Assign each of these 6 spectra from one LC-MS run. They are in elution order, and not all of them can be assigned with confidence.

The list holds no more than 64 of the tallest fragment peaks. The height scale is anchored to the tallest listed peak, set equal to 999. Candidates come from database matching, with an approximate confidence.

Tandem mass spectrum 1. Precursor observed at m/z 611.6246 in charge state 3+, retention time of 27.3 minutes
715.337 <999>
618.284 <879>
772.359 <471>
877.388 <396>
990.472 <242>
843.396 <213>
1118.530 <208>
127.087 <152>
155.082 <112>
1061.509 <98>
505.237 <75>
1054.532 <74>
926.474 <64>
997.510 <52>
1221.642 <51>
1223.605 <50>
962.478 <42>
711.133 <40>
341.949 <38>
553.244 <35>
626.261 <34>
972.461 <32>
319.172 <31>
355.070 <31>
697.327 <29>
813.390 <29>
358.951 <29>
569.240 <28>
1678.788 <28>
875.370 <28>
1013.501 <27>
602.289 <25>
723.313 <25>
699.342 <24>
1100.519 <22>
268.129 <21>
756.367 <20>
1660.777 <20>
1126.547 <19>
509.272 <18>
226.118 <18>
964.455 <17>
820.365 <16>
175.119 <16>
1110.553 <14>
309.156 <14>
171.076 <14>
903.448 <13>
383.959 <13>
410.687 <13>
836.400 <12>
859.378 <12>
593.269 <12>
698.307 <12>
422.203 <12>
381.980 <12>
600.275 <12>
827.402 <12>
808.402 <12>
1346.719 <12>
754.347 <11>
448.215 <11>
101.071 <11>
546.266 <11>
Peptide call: GPP[+15.9949]GPM[+15.9949]GPPGLAGPP[+15.9949]GESGR
Confidence: doubtful, 30%
Other candidates: GPP[+15.9949]GPMGPP[+15.9949]GLAGPP[+15.9949]GESGR [doubtful, 15%]; GPP[+15.9949]GPMGP[+15.9949]PGLAGPP[+15.9949]GESGR [doubtful, 10%]; GPP[+15.9949]GP[+15.9949]MGPPGLAGPP[+15.9949]GESGR [doubtful, 5%]
Too few site-determining ions to place the modification firmly.
Measured neutral mass: 1831.852 Da
Annotation for the first candidate:
mz,ion
127.087,a2
155.082,b2
171.076,int(P[+15.9949]G)
175.119,y1
226.118,int(AGP)
268.129,b3
309.156,int(GPPG)
319.172,y3
422.203,b5
448.215,y4
505.237,y5
553.244,int(PM[+15.9949]GPPG)
569.240,b6
600.275,y6-H2O
618.284,y6
626.261,b7
697.327,y7-H2O
698.307,y7-NH3
715.337,y7
723.313,b8
754.347,y8-H2O
756.367,b9-CH4SO
772.359,y8
813.390,b10-CH4SO
820.365,b9
843.396,y9
859.378,b10-H2O
877.388,b10
926.474,b11-CH4SO
962.478,a11
972.461,b11-H2O
990.472,b11
997.510,b12-CH4SO
1013.501,y11
1054.532,b13-CH4SO
1061.509,b12
1100.519,b13-H2O
1110.553,y12
1118.530,b13
1660.777,y18-H2O
1678.788,y18

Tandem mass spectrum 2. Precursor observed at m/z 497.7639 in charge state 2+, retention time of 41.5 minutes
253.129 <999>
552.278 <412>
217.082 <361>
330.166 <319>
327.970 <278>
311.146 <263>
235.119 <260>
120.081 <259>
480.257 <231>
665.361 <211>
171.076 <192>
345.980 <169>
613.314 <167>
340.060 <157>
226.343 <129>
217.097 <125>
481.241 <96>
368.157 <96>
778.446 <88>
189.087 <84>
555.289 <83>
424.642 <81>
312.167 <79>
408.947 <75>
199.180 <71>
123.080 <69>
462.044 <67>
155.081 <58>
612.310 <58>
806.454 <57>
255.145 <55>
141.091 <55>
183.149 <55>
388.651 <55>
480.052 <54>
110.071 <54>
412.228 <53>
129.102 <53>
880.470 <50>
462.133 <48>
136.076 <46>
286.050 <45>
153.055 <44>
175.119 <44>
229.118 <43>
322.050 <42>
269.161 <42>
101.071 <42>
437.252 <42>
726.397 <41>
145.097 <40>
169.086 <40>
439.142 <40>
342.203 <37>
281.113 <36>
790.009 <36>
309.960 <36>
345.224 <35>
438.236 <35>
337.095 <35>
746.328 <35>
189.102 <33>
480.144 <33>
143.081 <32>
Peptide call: TDLLALDPH
Confidence: confident, 99%
Precursor error: +0.1 ppm; Bonds covered: 6 of 8; Measured neutral mass: 993.513 Da
Annotation:
mz,ion
110.071,immonium H
189.087,a2
217.082,b2
235.119,y2-H2O
253.129,y2
330.166,b3
342.203,int(DLL)
368.157,y3
438.236,y8-H2O++
481.241,y4
552.278,y5
665.361,y6
778.446,y7

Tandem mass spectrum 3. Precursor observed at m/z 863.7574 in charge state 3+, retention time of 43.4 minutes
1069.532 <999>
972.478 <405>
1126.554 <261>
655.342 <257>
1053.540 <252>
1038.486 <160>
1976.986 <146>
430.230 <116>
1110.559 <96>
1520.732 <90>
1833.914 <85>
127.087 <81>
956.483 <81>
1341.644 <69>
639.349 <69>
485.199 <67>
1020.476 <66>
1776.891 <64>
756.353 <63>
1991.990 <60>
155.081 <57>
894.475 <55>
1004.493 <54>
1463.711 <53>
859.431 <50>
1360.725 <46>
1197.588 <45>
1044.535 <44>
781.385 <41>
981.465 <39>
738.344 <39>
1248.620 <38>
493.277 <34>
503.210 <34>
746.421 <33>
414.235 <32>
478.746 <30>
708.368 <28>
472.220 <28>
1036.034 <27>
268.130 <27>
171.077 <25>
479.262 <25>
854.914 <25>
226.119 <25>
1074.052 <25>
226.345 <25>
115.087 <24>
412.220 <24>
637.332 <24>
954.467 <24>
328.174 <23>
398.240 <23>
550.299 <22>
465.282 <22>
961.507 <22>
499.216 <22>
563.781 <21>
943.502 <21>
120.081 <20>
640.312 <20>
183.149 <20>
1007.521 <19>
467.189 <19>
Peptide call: GSDGSVGPVGPAGPIGSAGPP[+15.9949]GFPGAP[+15.9949]GP[+15.9949]K
Confidence: doubtful, 30%
Other candidates: GSDGSVGPVGPAGPIGSAGPP[+15.9949]GFP[+15.9949]GAP[+15.9949]GPK [doubtful, 10%]
Too few site-determining ions to place the modification firmly.
Measured neutral mass: 2588.250 Da
Annotation for the first candidate:
mz,ion
120.081,immonium F
127.087,int(GP-CO)
155.081,int(GP)
171.077,int(P[+15.9949]G)
226.119,int(GPA)
268.130,int(GPP[+15.9949])
328.174,y7++
412.220,y4-H2O
430.230,y4
472.220,int(P[+15.9949]GFPG)
479.262,int(PVGPAG)
485.199,b6-H2O
493.277,int(PAGPIG)
503.210,b6
563.781,y12++
655.342,y7
738.344,b9-H2O
756.353,b9
859.431,y9
972.478,y10
981.465,b12
1020.476,b13-H2O
1038.486,b13
1069.532,y11
1126.554,y12
1197.588,y13
1248.620,b15
1341.644,y15
1463.711,b18
1520.732,b19
1776.891,y20
1833.914,y21

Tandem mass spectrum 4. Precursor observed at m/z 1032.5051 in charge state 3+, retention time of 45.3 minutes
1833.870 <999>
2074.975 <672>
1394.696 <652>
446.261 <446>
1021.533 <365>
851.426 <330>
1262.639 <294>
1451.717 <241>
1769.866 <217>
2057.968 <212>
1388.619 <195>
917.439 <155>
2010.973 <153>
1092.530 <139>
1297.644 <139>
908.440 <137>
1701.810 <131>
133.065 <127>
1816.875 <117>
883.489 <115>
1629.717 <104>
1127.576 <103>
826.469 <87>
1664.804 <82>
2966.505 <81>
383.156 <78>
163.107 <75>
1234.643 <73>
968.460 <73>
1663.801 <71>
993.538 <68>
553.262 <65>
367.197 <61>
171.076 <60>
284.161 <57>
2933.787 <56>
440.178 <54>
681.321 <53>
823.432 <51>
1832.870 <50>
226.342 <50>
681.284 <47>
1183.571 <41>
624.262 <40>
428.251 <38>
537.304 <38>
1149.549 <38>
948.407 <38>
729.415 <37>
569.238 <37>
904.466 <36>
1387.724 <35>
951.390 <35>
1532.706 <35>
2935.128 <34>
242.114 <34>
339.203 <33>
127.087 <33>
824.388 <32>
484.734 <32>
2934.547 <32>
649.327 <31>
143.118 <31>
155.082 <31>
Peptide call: GIP[+15.9949]GPVGEQGLPGSP[+15.9949]GPDGPP[+15.9949]GPM[+15.9949]GP[+15.9949]P[+15.9949]GLP[+15.9949]GLK
Confidence: doubtful, 30%
Other candidates: GIP[+15.9949]GPVGEQGLPGSP[+15.9949]GPDGPP[+15.9949]GP[+15.9949]MGP[+15.9949]P[+15.9949]GLP[+15.9949]GLK [doubtful, 5%]
Too few site-determining ions to place the modification firmly.
Measured neutral mass: 3094.493 Da
Annotation for the first candidate:
mz,ion
127.087,int(GP-CO)
143.118,a2
155.082,int(GP)
171.076,int(P[+15.9949]G)
242.114,int(PGS)
284.161,b3
367.197,int(P[+15.9949]GPV)
383.156,int(P[+15.9949]GPD)
440.178,int(P[+15.9949]GPDG)
537.304,b6
553.262,int(P[+15.9949]GPVGE)
569.238,int(PP[+15.9949]GPM[+15.9949]G)
649.327,y13++
823.432,a9
826.469,y8
851.426,b9
883.489,y9
908.440,b10
917.439,y19++
993.538,a11
1021.533,b11
1127.576,y11
1234.643,a14
1262.639,b14
1297.644,y13
1387.724,y15-CH4SO
1394.696,y14
1451.717,y15
1663.801,y17
1664.804,y17 iso1
1701.810,b19
1769.866,y19-CH4SO
1833.870,y19
2010.973,y22-CH4SO
2074.975,y22

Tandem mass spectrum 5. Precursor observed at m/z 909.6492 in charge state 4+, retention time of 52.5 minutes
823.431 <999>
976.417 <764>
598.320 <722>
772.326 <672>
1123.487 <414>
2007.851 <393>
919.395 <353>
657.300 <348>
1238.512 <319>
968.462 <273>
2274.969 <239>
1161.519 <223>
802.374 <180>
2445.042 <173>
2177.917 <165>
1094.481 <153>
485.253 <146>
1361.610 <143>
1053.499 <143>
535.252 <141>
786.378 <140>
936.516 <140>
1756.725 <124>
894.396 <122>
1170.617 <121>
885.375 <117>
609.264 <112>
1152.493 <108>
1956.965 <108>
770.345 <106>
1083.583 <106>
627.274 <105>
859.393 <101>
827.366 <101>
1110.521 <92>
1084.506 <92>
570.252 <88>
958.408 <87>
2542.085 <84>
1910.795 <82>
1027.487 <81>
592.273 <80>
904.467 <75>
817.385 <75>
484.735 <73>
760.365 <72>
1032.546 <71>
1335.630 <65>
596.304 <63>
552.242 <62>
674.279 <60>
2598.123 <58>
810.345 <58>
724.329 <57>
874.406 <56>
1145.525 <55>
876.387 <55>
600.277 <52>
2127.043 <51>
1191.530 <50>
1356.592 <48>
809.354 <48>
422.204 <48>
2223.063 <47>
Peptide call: GSQGSQGPAGPP[+15.9949]GPP[+15.9949]GPP[+15.9949]GPPGPSGGGYDFGFDGDFYR
Confidence: doubtful, 25%
Other candidates: GSQGSQGPAGPP[+15.9949]GPP[+15.9949]GPPGPP[+15.9949]GPSGGGYDFGFDGDFYR [doubtful, 5%]
Too few site-determining ions to place the modification firmly.
Measured neutral mass: 3634.568 Da
Annotation for the first candidate:
mz,ion
422.204,int(P[+15.9949]GPPG)
485.253,y3
535.252,int(PP[+15.9949]GPP[+15.9949]G)
600.277,y4
657.300,y5
770.345,b9
772.326,y6
809.354,b10-H2O
810.345,b10-NH3
827.366,b10
919.395,y7
958.408,y8-H2O
976.417,y8
1094.481,b13
1123.487,y9
1191.530,b14
1238.512,y10
1356.592,y27++
1361.610,b16
1756.725,y16
1910.795,y18
2007.851,y19
2177.917,y21
2274.969,y22
2445.042,y24
2542.085,y25

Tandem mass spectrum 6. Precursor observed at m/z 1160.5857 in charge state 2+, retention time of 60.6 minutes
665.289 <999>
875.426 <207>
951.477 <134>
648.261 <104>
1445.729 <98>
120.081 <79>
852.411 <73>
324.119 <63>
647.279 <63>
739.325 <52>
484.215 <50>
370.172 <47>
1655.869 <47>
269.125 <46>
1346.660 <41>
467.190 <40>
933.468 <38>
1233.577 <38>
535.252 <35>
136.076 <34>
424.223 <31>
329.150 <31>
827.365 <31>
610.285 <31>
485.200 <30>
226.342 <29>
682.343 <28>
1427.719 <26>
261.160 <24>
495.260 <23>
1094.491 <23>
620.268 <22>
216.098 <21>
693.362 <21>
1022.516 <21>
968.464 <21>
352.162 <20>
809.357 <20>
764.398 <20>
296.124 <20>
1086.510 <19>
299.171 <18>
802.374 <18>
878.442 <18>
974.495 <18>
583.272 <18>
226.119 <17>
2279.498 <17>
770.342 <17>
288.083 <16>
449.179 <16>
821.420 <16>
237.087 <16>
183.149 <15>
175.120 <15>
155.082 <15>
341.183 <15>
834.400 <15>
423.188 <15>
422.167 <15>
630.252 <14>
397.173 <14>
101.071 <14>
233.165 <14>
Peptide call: LFYAPTAGGPEELVPIPGNTNY
Confidence: fairly confident, 90%
Precursor error: +6.3 ppm; Bonds covered: 13 of 21; Measured neutral mass: 2319.157 Da
Annotation:
mz,ion
120.081,immonium F
136.076,immonium Y
155.082,int(GP)
216.098,int(NT)
233.165,a2
261.160,b2
269.125,int(PGN)
296.124,y2
341.183,int(APTA)
370.172,int(PGNT)
397.173,y3
424.223,b3
484.215,int(PGNTN)
495.260,b4
647.279,y6-H2O
648.261,y6-NH3
665.289,y6
693.362,b6
764.398,b7
821.420,b8
875.426,y8
878.442,b9
974.495,y9
1233.577,b12
1346.660,b13
1427.719,b14-H2O
1445.729,b14
1655.869,b16

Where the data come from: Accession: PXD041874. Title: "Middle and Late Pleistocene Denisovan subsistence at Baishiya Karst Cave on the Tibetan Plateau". Conditions of this sample: material: bone; setting: modern reference specimen. The protease here was trypsin. The spectra were recorded on Orbitrap Exploris 480.